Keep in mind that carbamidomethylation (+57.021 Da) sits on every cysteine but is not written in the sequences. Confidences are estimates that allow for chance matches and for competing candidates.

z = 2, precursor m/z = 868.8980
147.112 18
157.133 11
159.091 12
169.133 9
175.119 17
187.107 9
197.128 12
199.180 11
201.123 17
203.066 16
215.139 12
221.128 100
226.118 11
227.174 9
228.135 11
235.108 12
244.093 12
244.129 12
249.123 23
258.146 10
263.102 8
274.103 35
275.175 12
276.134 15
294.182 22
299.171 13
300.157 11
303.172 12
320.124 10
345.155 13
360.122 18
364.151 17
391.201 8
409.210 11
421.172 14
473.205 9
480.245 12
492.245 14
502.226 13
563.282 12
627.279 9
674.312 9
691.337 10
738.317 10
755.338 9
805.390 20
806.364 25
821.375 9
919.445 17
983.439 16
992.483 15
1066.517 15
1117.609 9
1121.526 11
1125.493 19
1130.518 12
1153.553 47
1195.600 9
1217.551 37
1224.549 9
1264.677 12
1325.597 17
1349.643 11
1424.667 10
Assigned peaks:
- y1 +K, 147.112
- y2 +F, 294.182
- y3 +D, 409.210
- y4 +A, 480.245
- y5 +M[Oxidation], 627.279
- y6 +Q, 755.338
- y8 +LD, 983.439
- y9 +F, 1130.518
- y10 +S, 1217.551
- b2 +TF, 249.123
- b3 +D, 364.151
- b4 +G, 421.172
- y3-H2O, 391.201
- y5-CH4SO, 563.282
- y6-CH4SO, 691.337
- y6-NH3, 738.317
- y7-CH4SO, 806.364
- y8-CH4SO, 919.445
- y9-CH4SO, 1066.517
- y10-CH4SO, 1153.553
- y13-CH4SO, 1424.667
- b5-H2O, 502.226
- a2, 221.128
- internal GVS-H2O, 226.118
- internal GVS, 244.129
- internal FDG, 320.124
Best candidate: TFDGVSFLDQM[Oxidation]ADFK
Reliability: 0.99
Modified residues: oxidation on M11 | Chemical formula: C78H113N17O26S | Calculated monoisotopic mass: 1735.7763 Da | Mass error: +2.9 ppm | Matched intensity: 51% | Backbone bonds with an ion: 12 of 14 | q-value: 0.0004 | Residues whose order the peaks leave open: T1-F2, L8-D9

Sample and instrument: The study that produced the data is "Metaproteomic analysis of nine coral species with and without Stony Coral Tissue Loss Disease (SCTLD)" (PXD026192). Conditions of this sample: organism: Meandrina meandrites; material: coral nubbin (tissue with skeleton). The protease here was trypsin. For these measurements the instrument was Orbitrap Fusion Lumos.